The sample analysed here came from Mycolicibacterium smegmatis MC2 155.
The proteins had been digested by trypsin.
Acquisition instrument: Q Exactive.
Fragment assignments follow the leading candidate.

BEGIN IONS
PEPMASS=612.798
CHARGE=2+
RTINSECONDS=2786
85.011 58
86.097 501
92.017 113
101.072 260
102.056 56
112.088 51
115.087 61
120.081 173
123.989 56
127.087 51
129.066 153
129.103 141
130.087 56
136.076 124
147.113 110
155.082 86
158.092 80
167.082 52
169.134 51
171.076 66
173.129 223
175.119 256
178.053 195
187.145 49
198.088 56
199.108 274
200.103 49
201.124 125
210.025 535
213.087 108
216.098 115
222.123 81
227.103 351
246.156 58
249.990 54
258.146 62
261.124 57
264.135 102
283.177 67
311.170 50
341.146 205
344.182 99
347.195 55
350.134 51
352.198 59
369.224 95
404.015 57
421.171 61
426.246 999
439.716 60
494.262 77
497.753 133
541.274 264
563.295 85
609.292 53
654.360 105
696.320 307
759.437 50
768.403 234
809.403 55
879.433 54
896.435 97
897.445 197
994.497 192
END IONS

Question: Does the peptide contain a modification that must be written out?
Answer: Yes, the peptide carries acetylation on the N-terminus.

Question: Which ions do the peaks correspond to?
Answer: 175.119: y1 +R; 369.224: y3 +PP; 426.246: y4 +G; 541.274: y5 +D; 654.360: y6 +I; 768.403: y7 +N; 897.445: y8 +E; 994.497: y9 +P; 497.753: y9^2; 158.092: y1-NH3; 352.198: y3-NH3; 879.433: y8-H2O; 213.087: b2-H2O; 102.056: a1; 341.146: int PEN; 86.097: Imm-L/I; 112.088: Imm-R-NH3

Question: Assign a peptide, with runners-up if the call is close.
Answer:
1. (ac)-STPENIDGPPR 99%

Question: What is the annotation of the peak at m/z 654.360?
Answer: m/z 654.360 = y6; the last 6 residues (IDGPPR), charge 1+.

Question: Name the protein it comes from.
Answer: Lipoprotein (MSMEG_3058, A0QWT6), residues 2 to 12.

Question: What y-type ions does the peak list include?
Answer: y1, y3, y4, y5, y6, y7, y8 and y9.